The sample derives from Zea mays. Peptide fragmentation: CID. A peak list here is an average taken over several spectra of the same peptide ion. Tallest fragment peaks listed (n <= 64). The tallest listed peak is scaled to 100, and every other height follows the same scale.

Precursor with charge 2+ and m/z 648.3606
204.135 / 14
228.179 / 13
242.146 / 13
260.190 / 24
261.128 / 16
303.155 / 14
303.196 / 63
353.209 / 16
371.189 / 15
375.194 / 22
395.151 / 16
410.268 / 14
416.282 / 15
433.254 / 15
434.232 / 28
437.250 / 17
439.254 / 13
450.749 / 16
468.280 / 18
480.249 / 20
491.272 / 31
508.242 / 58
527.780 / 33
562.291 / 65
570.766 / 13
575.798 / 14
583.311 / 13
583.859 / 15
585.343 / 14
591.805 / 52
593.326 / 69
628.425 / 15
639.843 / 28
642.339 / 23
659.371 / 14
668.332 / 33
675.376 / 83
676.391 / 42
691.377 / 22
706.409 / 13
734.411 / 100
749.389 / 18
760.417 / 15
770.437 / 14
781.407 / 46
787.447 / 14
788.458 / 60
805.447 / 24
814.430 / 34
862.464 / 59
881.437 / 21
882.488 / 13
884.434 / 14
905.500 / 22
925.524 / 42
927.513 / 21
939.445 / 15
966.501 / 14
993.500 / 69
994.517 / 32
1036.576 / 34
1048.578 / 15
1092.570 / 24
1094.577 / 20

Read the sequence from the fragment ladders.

A precursor at m/z 648.3606 with charge 2+ means a neutral mass of 1294.707 Da.

y series, reading in from the C-terminus, initial value water plus a proton (19.018):
y2 204.135: +185.117 = a gap consistent with G + K
y3 303.196: +99.061 = V
y4 434.232: +131.036 = M
y? 562.291: +128.059 = a gap consistent with Q, or A + G
y? 675.376: +113.085 = L/I
y? 788.458: +113.082 = L/I
y? 925.524: +137.066 = H
The whole peptide (MH+) lies 370.19 above the last y ion, matching a gap of unknown composition

b series, read from the N-terminus, starting from a proton (1.007):
b? 242.146: +241.139 = a gap consistent with L/I + Q
b? 371.189: +129.043 = E
b? 508.242: +137.053 = H
b? 734.411: +226.169 = possibly L/I + L/I
b? 805.447: +71.036 = A
b? 862.464: +57.017 = G
b? 993.500: +131.036 = M
b? 1092.570: +99.070 = V
The whole peptide (MH+ - H2O) lies 185.13 above the last b ion, matching a gap consistent with G + K

Reading, N- to C-terminus: [241.139]EHLLAGMV[185.117] (unresolved stretches are given as masses). Mass does not tell L from I, so L stands for either.

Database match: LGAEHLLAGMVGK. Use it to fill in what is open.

241.139 = LGA (calculated 241.143)
185.117 = GK (calculated 185.116)
The whole peptide comes to 1294.707 Da, against 1294.707 measured.

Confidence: secure, 99%
Peak assignments: y2 at 204.135; b3 at 242.146; y3 at 303.196; b4 at 371.189; y4 at 434.232; a5 at 480.249; b5 at 508.242; y10++ at 527.780; y6 at 562.291; y12++ at 591.805; parent-NH3++ at 639.843; y7 at 675.376; y7 M+1 at 676.391; a7 at 706.409; b7 at 734.411; b8-H2O at 787.447; y8 at 788.458; b8 at 805.447; b9 at 862.464; y9 at 925.524; b10 at 993.500; b10 M+1 at 994.517; b11 at 1092.570